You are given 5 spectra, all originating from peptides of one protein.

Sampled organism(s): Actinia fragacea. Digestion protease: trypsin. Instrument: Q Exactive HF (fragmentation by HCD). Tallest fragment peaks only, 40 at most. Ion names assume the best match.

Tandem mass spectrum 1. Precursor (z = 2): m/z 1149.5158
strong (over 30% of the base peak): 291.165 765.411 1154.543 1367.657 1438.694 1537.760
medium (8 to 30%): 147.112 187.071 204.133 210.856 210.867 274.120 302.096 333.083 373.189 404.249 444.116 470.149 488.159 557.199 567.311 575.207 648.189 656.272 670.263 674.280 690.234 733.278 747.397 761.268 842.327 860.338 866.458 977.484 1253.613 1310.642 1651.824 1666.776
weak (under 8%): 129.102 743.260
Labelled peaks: [(147.112, "y1 +K"), (204.133, "y2 +G"), (291.165, "y3 +S"), (404.249, "y4 +L"), (567.311, "y5 +Y"), (765.411, "y7 +PT"), (866.458, "y8 +T"), (1154.543, "y10 +C(cam)Q"), (1253.613, "y11 +V"), (1310.642, "y12 +G"), (1367.657, "y13 +G"), (1438.694, "y14 +A"), (1537.760, "y15 +V"), (187.071, "b2 +AD"), (488.159, "b5 +EGD"), (648.189, "b6 +C(cam)"), (761.268, "b7 +L"), (860.338, "b8 +V"), (129.102, "y1-H2O"), (747.397, "y7-H2O"), (977.484, "y9-NH3"), (470.149, "b5-H2O"), (743.260, "b7-H2O"), (842.327, "b8-H2O"), (733.278, "a7"), (274.120, "C(cam)L internal"), (302.096, "DEG internal"), (333.083, "GDC(cam) internal"), (373.189, "C(cam)LV internal")]
Peptide matches: {"ADEGDC(cam)LVAGGVC(cam)QTPTYLSGK": "confident, 99%"}

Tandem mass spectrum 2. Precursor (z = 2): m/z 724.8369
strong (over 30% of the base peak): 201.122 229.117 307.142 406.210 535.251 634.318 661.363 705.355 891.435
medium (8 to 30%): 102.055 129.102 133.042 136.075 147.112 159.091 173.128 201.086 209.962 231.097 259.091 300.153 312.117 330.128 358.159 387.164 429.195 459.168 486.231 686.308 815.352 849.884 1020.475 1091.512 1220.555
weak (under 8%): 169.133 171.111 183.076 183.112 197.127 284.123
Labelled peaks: [(147.112, "y1 +K"), (307.142, "y2 +C(cam)"), (406.210, "y3 +V"), (535.251, "y4 +E"), (634.318, "y5 +V"), (705.355, "y6 +A"), (891.435, "y7 +W"), (1020.475, "y8 +E"), (1091.512, "y9 +A"), (1220.555, "y10 +E"), (229.117, "b2 +VE"), (358.159, "b3 +E"), (429.195, "b4 +A"), (815.352, "b7 +EWA"), (129.102, "y1-H2O"), (201.122, "a2"), (171.111, "AV internal"), (183.076, "EA-H2O internal"), (201.086, "EA internal"), (231.097, "EE-CO internal"), (259.091, "EE internal"), (300.153, "AVE internal"), (312.117, "EEA-H2O internal"), (330.128, "EEA internal"), (387.164, "AEW internal"), (459.168, "EEAE internal"), (486.231, "EWAV internal"), (102.055, "imm E"), (133.042, "imm C(cam)"), (159.091, "imm W")]
Peptide matches: {"VEEAEWAVEVC(cam)K": "confident, 99%"}

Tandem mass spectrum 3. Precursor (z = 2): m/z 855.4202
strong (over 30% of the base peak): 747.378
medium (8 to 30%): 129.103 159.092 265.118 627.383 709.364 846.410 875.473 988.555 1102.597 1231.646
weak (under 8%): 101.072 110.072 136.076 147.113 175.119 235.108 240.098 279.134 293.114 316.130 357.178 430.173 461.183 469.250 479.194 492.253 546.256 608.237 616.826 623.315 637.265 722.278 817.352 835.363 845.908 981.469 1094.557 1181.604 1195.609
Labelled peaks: [(279.134, "y2 +PY"), (492.253, "y4 +GR"), (747.378, "y7 +PAS"), (875.473, "y8 +K"), (988.555, "y9 +L"), (1102.597, "y10 +N"), (1231.646, "y11 +E"), (709.364, "y12++ +W"), (293.114, "b2 +EY"), (479.194, "b3 +W"), (608.237, "b4 +E"), (722.278, "b5 +N"), (835.363, "b6 +L"), (461.183, "b3-H2O"), (817.352, "b6-H2O"), (265.118, "a2"), (846.410, "precursor-H2O++"), (316.130, "WE internal"), (357.178, "ENL internal"), (430.173, "WEN internal"), (469.250, "PASGR internal"), (136.076, "imm Y"), (159.092, "imm W")]
Peptide matches: {"EYWENLKPASGRPY": "confident, 99%"}

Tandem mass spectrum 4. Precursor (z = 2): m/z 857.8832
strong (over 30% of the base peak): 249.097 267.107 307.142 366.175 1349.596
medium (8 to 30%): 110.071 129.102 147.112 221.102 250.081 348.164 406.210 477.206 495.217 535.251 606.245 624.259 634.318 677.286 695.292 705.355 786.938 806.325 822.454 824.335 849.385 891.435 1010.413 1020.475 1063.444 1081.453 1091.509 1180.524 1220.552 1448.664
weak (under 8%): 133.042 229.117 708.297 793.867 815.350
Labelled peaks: [(147.112, "y1 +K"), (307.142, "y2 +C(cam)"), (406.210, "y3 +V"), (535.251, "y4 +E"), (634.318, "y5 +V"), (705.355, "y6 +A"), (891.435, "y7 +W"), (1020.475, "y8 +E"), (1091.509, "y9 +A"), (1220.552, "y10 +E"), (1349.596, "y11 +E"), (1448.664, "y12 +V"), (267.107, "b2 +EH"), (366.175, "b3 +V"), (495.217, "b4 +E"), (624.259, "b5 +E"), (695.292, "b6 +A"), (824.335, "b7 +E"), (1010.413, "b8 +W"), (1081.453, "b9 +A"), (1180.524, "b10 +V"), (129.102, "y1-H2O"), (249.097, "b2-H2O"), (348.164, "b3-H2O"), (477.206, "b4-H2O"), (606.245, "b5-H2O"), (677.286, "b6-H2O"), (806.325, "b7-H2O"), (1063.444, "b9-H2O"), (229.117, "VE internal"), (110.071, "imm H"), (133.042, "imm C(cam)")]
Peptide matches: {"EHVEEAEWAVEVC(cam)K": "confident, 99%"}

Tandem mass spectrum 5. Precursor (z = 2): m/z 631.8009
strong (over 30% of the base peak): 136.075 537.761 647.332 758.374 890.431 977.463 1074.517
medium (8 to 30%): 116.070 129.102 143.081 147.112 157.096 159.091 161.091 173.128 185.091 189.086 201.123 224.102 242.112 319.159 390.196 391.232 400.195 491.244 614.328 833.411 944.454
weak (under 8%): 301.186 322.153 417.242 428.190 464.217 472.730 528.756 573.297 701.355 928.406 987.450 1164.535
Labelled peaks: [(147.112, "y1 +K"), (319.159, "y3 +GD"), (390.196, "y4 +A"), (491.244, "y5 +T"), (647.332, "y7 +GV"), (833.411, "y8 +W"), (890.431, "y9 +G"), (977.463, "y10 +S"), (1074.517, "y11 +P"), (537.761, "y11++"), (189.086, "b2 +ST"), (129.102, "y1-H2O"), (528.756, "y11-H2O++"), (161.091, "a2"), (157.096, "GV internal"), (173.128, "VT-CO internal"), (185.091, "PS internal"), (201.123, "VT internal"), (224.102, "PSG-H2O internal"), (242.112, "PSG internal"), (400.195, "GWGV internal"), (428.190, "PSGW internal"), (159.091, "imm W")]
Peptide matches: {"STPSGWGVTAGDK": "confident, 99%"}

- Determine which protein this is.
  Betaine--homocysteine S-methyltransferase 1-like (LOC116294619, A0A6P8HSE7, Actinia tenebrosa).

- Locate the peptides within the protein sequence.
  ADEGDCLVAGGVCQTPTYLSGK (105-126), EHVEEAEWAVEVCK (156-169), VEEAEWAVEVCK (158-169), EYWENLKPASGRPY (344-357), STPSGWGVTAGDK (362-374).

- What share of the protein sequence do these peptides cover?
  16% of the sequence (63 out of 404 residues).